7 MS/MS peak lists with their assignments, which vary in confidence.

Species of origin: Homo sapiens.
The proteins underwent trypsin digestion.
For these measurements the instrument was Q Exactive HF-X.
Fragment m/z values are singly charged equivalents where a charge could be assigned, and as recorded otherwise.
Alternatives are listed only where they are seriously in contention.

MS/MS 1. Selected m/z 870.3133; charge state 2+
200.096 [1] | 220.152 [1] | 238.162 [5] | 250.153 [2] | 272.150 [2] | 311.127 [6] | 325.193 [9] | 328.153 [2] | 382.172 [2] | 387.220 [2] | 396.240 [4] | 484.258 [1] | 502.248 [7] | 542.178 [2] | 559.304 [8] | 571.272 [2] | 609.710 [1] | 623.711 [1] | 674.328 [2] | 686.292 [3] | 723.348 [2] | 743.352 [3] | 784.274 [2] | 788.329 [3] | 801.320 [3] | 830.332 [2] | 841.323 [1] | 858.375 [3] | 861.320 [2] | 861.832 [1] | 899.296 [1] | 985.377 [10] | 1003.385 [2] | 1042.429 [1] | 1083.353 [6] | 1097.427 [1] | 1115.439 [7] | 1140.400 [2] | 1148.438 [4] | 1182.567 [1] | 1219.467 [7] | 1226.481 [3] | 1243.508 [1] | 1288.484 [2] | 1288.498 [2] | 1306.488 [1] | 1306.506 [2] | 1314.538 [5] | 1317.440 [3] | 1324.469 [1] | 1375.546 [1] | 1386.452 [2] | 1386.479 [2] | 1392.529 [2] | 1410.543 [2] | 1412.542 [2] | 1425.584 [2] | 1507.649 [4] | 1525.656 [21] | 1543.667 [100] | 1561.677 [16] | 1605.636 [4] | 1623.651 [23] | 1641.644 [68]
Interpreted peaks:
ion	m/z
y4	396.240
y5 +Y	559.304
y6 +D	674.328
y7 +S[+79.9663]	841.323
b3 +R[+6.0201]SH	387.220
b4 +D	502.248
b6 +S[+79.9663]D	784.274
b7 +D	899.296
y7-H3PO4	743.352
y8-H3PO4	858.375
y10-H3PO4	1140.400
b5-H3PO4	571.272
b6-H3PO4	686.292
b7-H3PO4	801.320
b9-H3PO4	1083.353
b9-H3PO4++	542.178
b10-H3PO4++	623.711
b11-H3PO4	1317.440
precursor-H2O++	861.320
Candidate: R[+6.0201]SHDS[+79.9663]DDS[+79.9663]DYASSK[+4.0251] - highly likely
Protein: G patch domain-containing protein 8 (GPATCH8, Q9UKJ3)
Protein positions: 907-920

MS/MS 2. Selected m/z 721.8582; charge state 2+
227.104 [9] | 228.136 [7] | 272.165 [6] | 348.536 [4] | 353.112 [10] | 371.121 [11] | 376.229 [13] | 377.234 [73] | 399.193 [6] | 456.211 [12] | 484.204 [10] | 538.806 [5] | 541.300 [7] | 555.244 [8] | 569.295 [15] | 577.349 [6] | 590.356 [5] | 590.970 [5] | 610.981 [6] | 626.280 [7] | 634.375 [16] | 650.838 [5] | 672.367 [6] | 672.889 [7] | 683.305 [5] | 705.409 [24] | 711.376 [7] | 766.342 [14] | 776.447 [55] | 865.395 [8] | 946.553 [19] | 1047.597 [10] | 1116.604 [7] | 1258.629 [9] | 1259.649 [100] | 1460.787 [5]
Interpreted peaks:
ion	m/z
y3 +PEK[+4.0251]	377.234
y5 +TV	577.349
y6 +G	634.375
y7 +A	705.409
y8 +A	776.447
y10 +GL	946.553
y11 +T	1047.597
b5-H3PO4	456.211
b6-H3PO4	569.295
b8-H3PO4	711.376
PE internal	227.104
Candidate: IS[+79.9663]DTGLAAGTVPEK[+4.0251] - highly likely; alternatively ISDT[+79.9663]GLAAGTVPEK[+4.0251] - less likely
Localization is not certain.
Protein: Lysine-specific demethylase 3B (KDM3B, Q7LBC6)
Protein positions: 436-449

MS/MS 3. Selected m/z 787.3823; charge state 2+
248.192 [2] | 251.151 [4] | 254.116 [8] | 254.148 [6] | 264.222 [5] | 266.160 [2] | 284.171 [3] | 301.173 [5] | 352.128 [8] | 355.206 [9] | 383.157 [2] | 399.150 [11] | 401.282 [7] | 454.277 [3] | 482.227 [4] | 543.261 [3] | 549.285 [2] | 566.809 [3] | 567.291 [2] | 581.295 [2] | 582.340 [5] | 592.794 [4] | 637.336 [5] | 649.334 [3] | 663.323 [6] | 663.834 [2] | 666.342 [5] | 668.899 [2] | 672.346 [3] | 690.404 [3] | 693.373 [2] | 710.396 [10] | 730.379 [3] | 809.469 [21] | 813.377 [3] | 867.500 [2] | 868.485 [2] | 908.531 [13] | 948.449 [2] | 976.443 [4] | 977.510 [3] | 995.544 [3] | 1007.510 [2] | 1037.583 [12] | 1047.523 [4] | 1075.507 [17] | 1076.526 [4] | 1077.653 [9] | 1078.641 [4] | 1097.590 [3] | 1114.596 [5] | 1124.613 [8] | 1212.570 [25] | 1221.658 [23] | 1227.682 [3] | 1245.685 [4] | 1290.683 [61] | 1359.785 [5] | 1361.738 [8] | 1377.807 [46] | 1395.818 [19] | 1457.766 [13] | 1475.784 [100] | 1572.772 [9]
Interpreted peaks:
ion	m/z
y2 +LK[+4.0251]	264.222
y3 +H	401.282
y7	867.500
y9 +PL	1077.653
b3-H3PO4	399.150
b7-H3PO4	813.377
b8-H3PO4	976.443
b9-H3PO4	1075.507
b10-H3PO4	1212.570
b11-H3PO4++	663.323
Candidate: S[+79.9663]R[+6.0201]S[+79.9663]PLGFYVHLK[+4.0251] - almost certain
Protein: RNA-binding protein 12B (RBM12B, Q8IXT5)
Protein positions: 278-289

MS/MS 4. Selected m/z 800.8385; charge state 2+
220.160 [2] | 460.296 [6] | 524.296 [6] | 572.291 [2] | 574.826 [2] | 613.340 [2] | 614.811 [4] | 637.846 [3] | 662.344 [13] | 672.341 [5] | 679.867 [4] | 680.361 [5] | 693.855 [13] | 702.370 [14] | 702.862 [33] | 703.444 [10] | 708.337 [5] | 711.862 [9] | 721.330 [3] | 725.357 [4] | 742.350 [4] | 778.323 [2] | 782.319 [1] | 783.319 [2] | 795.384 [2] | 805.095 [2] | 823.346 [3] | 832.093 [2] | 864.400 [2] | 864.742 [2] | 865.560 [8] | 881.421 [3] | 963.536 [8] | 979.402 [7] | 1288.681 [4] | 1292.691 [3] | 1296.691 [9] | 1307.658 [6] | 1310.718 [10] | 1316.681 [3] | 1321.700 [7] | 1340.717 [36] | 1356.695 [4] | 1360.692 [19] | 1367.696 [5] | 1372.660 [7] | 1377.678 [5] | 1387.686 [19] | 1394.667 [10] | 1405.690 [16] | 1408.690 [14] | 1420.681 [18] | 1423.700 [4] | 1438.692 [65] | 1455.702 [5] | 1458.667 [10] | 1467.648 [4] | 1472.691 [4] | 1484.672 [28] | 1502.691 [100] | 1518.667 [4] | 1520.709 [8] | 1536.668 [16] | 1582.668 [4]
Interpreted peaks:
ion	m/z
y4	524.296
y6 +SS[+79.9663]	778.323
b5	708.337
b6 +D	823.346
y4-CH4SO	460.296
y6-H3PO4	680.361
y7-H3PO4	795.384
y11-H3PO4	1387.686
y11-H2O	1467.648
b8-H3PO4	979.402
Candidate: DR[+6.0201]TS[+79.9663]R[+6.0201]DSS[+79.9663]PVM[+15.9949]R[+6.0201] - less likely; alternatively DR[+6.0201]T[+79.9663]SR[+6.0201]DSS[+79.9663]PVM[+15.9949]R[+6.0201] - less likely; alternatively DR[+6.0201]TS[+79.9663]R[+6.0201]DS[+79.9663]SPVM[+15.9949]R[+6.0201] - less likely; alternatively DR[+6.0201]T[+79.9663]SR[+6.0201]DS[+79.9663]SPVM[+15.9949]R[+6.0201] - less likely
Localization is not certain.

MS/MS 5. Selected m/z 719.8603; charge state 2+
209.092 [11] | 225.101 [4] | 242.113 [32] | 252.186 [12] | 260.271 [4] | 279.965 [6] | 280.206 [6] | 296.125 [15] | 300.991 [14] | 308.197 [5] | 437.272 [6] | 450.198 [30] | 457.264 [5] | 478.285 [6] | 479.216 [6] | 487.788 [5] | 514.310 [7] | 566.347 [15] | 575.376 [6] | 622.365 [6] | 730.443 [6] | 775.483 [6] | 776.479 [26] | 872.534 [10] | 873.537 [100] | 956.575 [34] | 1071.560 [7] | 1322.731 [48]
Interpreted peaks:
ion	m/z
y2 +TK[+4.0251]	252.186
y5 +SNL	566.347
y7 +PI	776.479
y8 +P	873.537
y8++	437.272
y9-H3PO4	956.575
y10-H3PO4++	514.310
b2-H2O	209.092
b3-H2O	296.125
PPI internal	308.197
Candidate: EPSAT[+79.9663]PPISNLTK[+4.0251] - highly likely; alternatively EPS[+79.9663]ATPPISNLTK[+4.0251] - less likely
Localization is not certain.
Protein: CAP-Gly domain-containing linker protein 1 (CLIP1, P30622)
Protein positions: 178-190

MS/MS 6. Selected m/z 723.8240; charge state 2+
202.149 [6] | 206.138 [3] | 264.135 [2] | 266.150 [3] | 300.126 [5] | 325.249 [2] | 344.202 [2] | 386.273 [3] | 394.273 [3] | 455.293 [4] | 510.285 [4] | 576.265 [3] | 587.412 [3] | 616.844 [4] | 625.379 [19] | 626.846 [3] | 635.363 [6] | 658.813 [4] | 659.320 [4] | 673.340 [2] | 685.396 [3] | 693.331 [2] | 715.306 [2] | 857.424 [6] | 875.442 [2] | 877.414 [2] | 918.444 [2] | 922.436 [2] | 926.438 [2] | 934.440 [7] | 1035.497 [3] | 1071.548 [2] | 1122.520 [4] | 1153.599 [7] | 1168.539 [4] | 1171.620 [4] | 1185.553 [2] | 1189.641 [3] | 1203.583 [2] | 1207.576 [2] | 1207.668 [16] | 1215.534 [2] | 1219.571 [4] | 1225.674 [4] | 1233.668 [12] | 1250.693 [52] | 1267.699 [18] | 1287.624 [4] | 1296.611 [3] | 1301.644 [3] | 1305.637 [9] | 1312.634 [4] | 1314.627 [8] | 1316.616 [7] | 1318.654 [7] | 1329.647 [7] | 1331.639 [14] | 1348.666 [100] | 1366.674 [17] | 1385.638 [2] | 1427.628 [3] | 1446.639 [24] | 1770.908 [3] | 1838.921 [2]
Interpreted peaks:
ion	m/z
b2 +R[+6.0201]R[+6.0201]	325.249
y5-H2O	673.340
y7-H3PO4	857.424
b3-H3PO4	394.273
b7-H3PO4	918.444
b9-H3PO4	1168.539
precursor-NH3++	715.306
precursor	1446.639
Candidate: R[+6.0201]R[+6.0201]S[+79.9663]PS[+79.9663]PYYSR[+6.0201] - about even; alternatively R[+6.0201]R[+6.0201]S[+79.9663]PSPYYS[+79.9663]R[+6.0201] - less likely
Localization is not certain.

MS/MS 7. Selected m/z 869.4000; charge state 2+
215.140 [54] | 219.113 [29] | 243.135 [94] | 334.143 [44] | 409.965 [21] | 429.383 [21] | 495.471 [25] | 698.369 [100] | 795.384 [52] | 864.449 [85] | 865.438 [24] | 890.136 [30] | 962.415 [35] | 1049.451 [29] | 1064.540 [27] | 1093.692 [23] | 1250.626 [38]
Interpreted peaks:
ion	m/z
y6	698.369
y8 +PS[+79.9663]	962.415
y9 +S	1049.451
b2 +IE	243.135
y8-H3PO4	864.449
y10-H3PO4	1064.540
y12-H3PO4	1250.626
a2	215.140
FA internal	219.113
FAD internal	334.143
Candidate: IEFADLSPS[+79.9663]PSSFEK[+4.0251] - highly likely
Protein: FYVE, RhoGEF and PH domain-containing protein 6 (FGD6, Q6ZV73)
Protein positions: 220-234